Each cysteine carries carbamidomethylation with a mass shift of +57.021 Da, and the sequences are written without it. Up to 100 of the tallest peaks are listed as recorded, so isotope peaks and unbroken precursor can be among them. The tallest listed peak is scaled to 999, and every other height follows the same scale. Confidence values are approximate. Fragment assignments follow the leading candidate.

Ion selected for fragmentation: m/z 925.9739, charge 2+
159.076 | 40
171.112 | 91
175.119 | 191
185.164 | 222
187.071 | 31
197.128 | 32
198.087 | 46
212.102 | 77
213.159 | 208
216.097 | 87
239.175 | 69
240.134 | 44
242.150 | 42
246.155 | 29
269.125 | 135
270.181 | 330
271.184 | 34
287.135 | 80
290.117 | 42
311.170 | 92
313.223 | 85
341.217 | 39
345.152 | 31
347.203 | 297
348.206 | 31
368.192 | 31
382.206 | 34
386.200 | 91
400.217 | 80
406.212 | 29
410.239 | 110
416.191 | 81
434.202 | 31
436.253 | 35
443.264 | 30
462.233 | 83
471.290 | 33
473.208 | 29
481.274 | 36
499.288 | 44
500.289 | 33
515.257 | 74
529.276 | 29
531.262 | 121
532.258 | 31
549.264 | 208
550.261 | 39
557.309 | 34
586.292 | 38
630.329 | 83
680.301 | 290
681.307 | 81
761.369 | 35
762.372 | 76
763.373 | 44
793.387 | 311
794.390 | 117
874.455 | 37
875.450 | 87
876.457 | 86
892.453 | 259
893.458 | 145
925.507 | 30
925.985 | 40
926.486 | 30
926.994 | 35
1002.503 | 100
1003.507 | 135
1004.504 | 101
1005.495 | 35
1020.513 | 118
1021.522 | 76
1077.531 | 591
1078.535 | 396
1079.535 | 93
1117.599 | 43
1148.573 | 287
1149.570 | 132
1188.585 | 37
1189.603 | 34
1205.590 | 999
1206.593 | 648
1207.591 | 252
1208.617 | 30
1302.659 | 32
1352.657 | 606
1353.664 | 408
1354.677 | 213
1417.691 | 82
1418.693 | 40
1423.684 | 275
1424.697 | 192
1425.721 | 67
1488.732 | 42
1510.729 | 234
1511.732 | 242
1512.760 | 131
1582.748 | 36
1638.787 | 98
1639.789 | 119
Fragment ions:
175.119 → y1 +R
246.155 → y2 +A
347.203 → y3 +T
462.233 → y4 +D
549.264 → y5 +S
680.301 → y6 +M
793.387 → y7 +I
892.453 → y8 +V
1020.513 → y9 +Q
1077.531 → y10 +G
1148.573 → y11 +A
1205.590 → y12 +G
1352.657 → y13 +F
1423.684 → y14 +A
1510.729 → y15 +S
1638.787 → y17 +GA
213.159 → b2 +VL
270.181 → b3 +G
341.217 → b4 +A
499.288 → b6 +SA
1002.503 → y9-H2O
410.239 → b5-H2O
481.274 → b6-H2O
185.164 → a2
313.223 → a4
471.290 → a6
171.112 → internal LG
198.087 → internal GAS-H2O
216.097 → internal GAS
242.150 → internal LGA
287.135 → internal GASA
271.184 → b3+i
348.206 → y3+i
681.307 → y6+i
794.390 → y7+i
893.458 → y8+i
1021.522 → y9+i
1078.535 → y10+i
1079.535 → y10+2i
1149.570 → y11+i
1206.593 → y12+i
1207.591 → y12+2i
1353.664 → y13+i
1354.677 → y13+2i
1424.697 → y14+i
1511.732 → y15+i
1639.789 → y17+i
Peptide: VLGASAFGAGQVIMSDTAR, 99%
Mass error: -1.3 ppm | Explained intensity: 77% | From protein: Metallo-beta-lactamase family protein (SPO0683, Q5LVL7) | Location: 85-103 | Organism: Ruegeria pomeroyi | Neutral mass: 1849.933 Da | Residues the ladder does not order: V1-L2
Likely co-fragmented peptide: TGMAADDALQLMVNQNR, 2+, precursor 924.43. Ions: b2 159.076, b3 290.117, y4 531.262, y5 630.329, y6 761.369, y7 874.455

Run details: Species in the dataset: Alteromonas macleodii and Ruegeria pomeroyi DSS-3. Sample conditions: strain: DSS-3; material: cells; medium: acetate. Protease for the digest: trypsin. Mass spectrometer: Orbitrap Fusion.